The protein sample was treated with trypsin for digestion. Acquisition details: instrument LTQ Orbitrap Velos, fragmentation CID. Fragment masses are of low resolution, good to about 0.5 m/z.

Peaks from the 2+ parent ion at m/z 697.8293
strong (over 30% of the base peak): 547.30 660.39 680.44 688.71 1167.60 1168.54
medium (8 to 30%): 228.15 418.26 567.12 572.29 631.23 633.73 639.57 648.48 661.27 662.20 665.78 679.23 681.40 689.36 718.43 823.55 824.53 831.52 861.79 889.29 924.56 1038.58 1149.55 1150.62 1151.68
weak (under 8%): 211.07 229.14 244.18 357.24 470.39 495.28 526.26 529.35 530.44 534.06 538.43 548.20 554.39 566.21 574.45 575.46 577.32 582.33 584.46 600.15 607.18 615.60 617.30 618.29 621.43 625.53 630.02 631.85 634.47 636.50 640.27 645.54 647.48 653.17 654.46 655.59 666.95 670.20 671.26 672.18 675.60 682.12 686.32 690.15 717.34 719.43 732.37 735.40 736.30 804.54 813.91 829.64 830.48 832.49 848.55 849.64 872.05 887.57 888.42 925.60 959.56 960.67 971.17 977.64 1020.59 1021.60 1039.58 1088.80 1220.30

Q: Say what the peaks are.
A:
m/z 211.07: b2-NH3+
m/z 228.15: b2+
m/z 357.24: b3+
m/z 418.26: y3+
m/z 529.35: y4-H2O+
m/z 547.30: y4+
m/z 548.20: y4+ M+1
m/z 554.39: b5-H2O+
m/z 572.29: b5+
m/z 639.57: y10-H2O++
m/z 648.48: y10++
m/z 660.39: y5+
m/z 661.27: y5+ M+1
m/z 688.71: precursor-H2O++
m/z 717.34: b6-H2O+
m/z 718.43: b6-NH3+
m/z 719.43: b6-NH3+ M+1
m/z 735.40: b6+
m/z 736.30: b6+ M+1
m/z 823.55: y6+
m/z 824.53: y6+ M+1
m/z 831.52: b7-NH3+
m/z 832.49: b7-NH3+ M+1
m/z 848.55: b7+
m/z 849.64: b7+ M+1
m/z 924.56: y7+
m/z 925.60: y7+ M+1
m/z 959.56: b8-H2O+
m/z 977.64: b8+
m/z 1020.59: y8-H2O+
m/z 1021.60: y8-NH3+
m/z 1038.58: y8+
m/z 1039.58: y8+ M+1
m/z 1149.55: y9-H2O+
m/z 1150.62: y9-NH3+
m/z 1151.68: y9-NH3+ M+1
m/z 1167.60: y9+
m/z 1168.54: y9+ M+1

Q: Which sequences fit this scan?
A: VQENTYLENER (prob. 0.99)